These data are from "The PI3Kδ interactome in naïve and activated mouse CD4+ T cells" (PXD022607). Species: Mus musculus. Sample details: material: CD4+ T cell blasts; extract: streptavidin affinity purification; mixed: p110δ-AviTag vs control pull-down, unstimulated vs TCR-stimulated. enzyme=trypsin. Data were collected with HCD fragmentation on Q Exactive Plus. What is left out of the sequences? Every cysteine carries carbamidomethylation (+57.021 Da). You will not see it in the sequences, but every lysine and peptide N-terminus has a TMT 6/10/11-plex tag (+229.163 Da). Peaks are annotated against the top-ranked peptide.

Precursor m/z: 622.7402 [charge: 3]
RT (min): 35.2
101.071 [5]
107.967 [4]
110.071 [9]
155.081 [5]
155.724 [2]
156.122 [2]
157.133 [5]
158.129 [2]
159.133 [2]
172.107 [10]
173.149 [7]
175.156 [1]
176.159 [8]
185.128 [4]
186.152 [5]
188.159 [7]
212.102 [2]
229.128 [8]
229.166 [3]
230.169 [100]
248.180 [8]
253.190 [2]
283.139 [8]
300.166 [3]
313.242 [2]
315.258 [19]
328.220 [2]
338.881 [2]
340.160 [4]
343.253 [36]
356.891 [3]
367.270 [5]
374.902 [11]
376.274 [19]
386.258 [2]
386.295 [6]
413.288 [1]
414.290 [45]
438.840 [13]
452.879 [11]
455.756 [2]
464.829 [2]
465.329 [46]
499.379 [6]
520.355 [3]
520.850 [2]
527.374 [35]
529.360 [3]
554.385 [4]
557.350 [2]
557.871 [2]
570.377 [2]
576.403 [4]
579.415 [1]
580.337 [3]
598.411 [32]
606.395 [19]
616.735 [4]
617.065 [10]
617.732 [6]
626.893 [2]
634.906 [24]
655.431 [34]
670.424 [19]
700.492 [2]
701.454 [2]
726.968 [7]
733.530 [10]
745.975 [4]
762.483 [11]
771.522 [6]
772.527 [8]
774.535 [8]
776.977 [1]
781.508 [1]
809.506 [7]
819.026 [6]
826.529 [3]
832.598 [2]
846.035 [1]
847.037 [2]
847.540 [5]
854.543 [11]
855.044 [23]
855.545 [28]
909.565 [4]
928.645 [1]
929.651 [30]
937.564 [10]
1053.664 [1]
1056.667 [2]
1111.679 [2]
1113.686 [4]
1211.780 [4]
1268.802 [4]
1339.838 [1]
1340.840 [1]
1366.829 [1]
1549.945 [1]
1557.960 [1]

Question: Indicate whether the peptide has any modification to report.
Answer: No.

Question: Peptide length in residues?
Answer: 12 residues in total.

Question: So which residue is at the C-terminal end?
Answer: The residue is lysine (K).

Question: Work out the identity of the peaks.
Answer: imm Q 101.07, int GP 155.08, int AL-CO 157.13, int AL 185.13, int GPG 212.10, tag ion 230.17, int PGQ 283.14, a1 315.26, int GPGQ 340.16, b1 343.25, y2++ 367.27, y1 376.27, a2 386.30, b2 414.29, y4++ 465.33, a3 499.38, y5-NH3++ 520.85, b3 527.37, y5++ 529.36, int PVK 554.39, y6++ 557.87, b4 598.41, y7++ 606.40, prec-H2O+++ 616.74, prec-NH3+++ 617.07, y8++ 634.91, b5 655.43, y9++ 670.42, y10++ 726.97, y2 733.53, b11++ 745.98, y11++ 762.48, a7 781.51, b7 809.51, y3 832.60, a8 909.57, y4 929.65, b8 937.56, y7 1211.78, y8 1268.80, y9 1339.84, y9 iso1 1340.84

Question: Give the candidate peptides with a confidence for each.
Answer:
1) LALAGPGQPVKK (prob. 0.99)

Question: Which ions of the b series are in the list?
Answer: b1, b2, b3, b4, b5, b7, b8 and b11.